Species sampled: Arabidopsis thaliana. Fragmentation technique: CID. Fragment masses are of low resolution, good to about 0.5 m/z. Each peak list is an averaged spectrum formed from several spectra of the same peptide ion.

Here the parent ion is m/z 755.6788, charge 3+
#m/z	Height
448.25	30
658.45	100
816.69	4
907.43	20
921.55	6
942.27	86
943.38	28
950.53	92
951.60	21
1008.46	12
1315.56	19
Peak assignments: y4 = 448.25, y8 = 942.27, y11 = 1315.56, y11^2 = 658.45, b6 = 950.53, y8 isotope = 943.38, b6 isotope = 951.60
Top hit: (itraq8)-LVEGSC(cam)PFEGC(cam)NYDSAR
Conf.: uncertain